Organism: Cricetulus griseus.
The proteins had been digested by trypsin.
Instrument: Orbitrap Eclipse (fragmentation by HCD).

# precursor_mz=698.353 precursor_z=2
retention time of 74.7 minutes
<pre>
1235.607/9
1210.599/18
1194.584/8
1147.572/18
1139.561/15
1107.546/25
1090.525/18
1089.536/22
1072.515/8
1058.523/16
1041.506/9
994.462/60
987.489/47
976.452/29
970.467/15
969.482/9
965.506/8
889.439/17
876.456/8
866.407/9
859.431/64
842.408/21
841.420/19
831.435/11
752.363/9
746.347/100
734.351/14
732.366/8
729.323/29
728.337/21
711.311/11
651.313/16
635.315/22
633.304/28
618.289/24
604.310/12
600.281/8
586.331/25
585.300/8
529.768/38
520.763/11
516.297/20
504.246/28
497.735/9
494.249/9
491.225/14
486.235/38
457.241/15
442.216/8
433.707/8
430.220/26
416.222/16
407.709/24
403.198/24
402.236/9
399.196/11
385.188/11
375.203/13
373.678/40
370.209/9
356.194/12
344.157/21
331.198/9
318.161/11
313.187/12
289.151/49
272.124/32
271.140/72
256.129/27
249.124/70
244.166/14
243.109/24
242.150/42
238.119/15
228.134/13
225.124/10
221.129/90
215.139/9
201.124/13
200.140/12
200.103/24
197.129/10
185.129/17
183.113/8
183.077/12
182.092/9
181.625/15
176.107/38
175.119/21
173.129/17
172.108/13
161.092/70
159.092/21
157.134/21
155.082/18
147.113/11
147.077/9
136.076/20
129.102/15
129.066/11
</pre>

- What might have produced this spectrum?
  FTPGTFTNQIQAA
Posterior probability: 99%

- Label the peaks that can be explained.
  y2 161.092
a2 221.129
internal TPG-H2O 238.119
b2 249.124
internal TPG 256.129
y3-H2O 271.140
y3-NH3 272.124
y3 289.151
internal IQA 313.187
internal TNQ 344.157
internal NQI 356.194
internal QIQ 370.209
a4 375.203
b4-H2O 385.188
y4 402.236
b4 403.198
internal TNQI 457.241
b5-H2O 486.235
internal FTNQ 491.225
b5 504.246
internal PGTFTN 618.289
b6-H2O 633.304
b6 651.313
b7-H2O 734.351
b7 752.363
b8 866.407
b9-H2O 976.452
b9 994.462
b10-H2O 1089.536
b10-NH3 1090.525
b10 1107.546
y11 1147.572
b11 1235.607

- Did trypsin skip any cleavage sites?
  No missed sites.

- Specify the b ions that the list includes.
  b2, b4, b5, b6, b7, b8, b9, b10 and b11.